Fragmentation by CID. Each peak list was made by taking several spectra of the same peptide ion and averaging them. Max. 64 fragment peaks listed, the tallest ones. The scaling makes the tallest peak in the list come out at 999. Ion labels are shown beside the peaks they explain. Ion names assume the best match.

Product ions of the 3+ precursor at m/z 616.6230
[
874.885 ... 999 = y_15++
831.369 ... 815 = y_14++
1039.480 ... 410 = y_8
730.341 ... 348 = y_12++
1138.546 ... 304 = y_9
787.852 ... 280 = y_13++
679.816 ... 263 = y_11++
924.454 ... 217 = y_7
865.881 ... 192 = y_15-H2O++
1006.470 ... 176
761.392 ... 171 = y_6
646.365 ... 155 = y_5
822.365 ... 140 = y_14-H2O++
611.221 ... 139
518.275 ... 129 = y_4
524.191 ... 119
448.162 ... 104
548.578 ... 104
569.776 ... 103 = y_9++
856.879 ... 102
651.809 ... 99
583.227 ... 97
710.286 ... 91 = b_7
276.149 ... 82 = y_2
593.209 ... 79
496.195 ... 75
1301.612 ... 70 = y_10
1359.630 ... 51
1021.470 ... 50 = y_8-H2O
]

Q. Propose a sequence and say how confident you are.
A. VSSDTGYVDYDKLEEK 99%

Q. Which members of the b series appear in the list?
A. b7.

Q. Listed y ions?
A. y2, y4, y5, y6, y7, y8, y9, y10, y11, y12, y13, y14 and y15.